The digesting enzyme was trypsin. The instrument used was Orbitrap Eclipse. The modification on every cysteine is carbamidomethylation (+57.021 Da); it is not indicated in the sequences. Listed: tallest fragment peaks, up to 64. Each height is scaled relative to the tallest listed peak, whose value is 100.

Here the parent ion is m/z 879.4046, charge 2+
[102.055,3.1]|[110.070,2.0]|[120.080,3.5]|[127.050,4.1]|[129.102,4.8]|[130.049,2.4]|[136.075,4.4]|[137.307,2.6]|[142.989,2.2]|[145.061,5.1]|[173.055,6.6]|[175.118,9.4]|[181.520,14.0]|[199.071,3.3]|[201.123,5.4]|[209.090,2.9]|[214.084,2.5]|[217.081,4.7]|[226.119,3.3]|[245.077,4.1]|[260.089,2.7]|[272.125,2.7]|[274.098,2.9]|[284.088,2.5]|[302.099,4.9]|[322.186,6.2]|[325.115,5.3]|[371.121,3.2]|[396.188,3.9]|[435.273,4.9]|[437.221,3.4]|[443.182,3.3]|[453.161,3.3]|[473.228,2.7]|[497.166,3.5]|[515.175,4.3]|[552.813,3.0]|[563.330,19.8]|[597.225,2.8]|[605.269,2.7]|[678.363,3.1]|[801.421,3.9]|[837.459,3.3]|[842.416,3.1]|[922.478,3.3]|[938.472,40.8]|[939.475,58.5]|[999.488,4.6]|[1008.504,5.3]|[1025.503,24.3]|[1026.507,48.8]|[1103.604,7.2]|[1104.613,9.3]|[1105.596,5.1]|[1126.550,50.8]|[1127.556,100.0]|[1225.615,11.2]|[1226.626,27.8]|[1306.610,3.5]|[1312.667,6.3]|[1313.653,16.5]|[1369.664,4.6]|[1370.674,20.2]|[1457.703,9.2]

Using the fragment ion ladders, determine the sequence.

The precursor m/z of 879.4046 at charge 2+ translates to a neutral mass of 1756.795 Da.

Reading from the C-terminal end, the y series starts at water plus a proton (19.018):
y1 175.118: +156.100 = R
y2 322.186: +147.068 = F
y3 435.273: +113.087 = L/I
y4 563.330: +128.057 = Q
y5 678.363: +115.033 = D
y7 938.472: +260.109 = a gap (could be L/I + M(+15.99), or P + Y, in either order)
y8 1025.503: +87.031 = S
y9 1126.550: +101.047 = T
y10 1225.615: +99.065 = V
y11 1312.667: +87.052 = S
Subtract the last y ion from the whole peptide (MH+): 445.13 = residues left unassigned

The b ions, taken from the N-terminus, build up from a proton (1.007):
b2 173.055: +172.048 = a gap (could be D + G, in either order)
b3 302.099: +129.044 = E

The complement of y 1312.667 lies 144.04 from b 302.099: a gap (could be G + S, in either order)

These singly charged ions give only part of the sequence: [gap 172.048]E[gap 144.04]SVTS[gap 260.109]DQLFR. L stands for leucine or isoleucine, which have the same mass.

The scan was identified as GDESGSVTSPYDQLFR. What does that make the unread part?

The gap of 172.048 is GD, calculated 172.048.
The gap of 144.04 is SG, calculated 144.053.
The gap of 260.109 is PY, calculated 260.116.
Peptide mass: 1756.790 Da (calculated).

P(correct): 0.99
Peak assignments:
| m/z | ion |
|---|---|
| 102.055 | Imm-E |
| 120.080 | Imm-F |
| 136.075 | Imm-Y |
| 145.061 | a2 |
| 173.055 | b2 |
| 175.118 | y1 |
| 274.098 | a3 |
| 284.088 | b3-H2O |
| 302.099 | b3 |
| 322.186 | y2 |
| 371.121 | b4-H2O |
| 435.273 | y3 |
| 515.175 | b6-H2O |
| 563.330 | y4 |
| 678.363 | y5 |
| 938.472 | y7 |
| 1025.503 | y8 |
| 1126.550 | y9 |
| 1225.615 | y10 |
| 1312.667 | y11 |
| 1369.664 | y12 |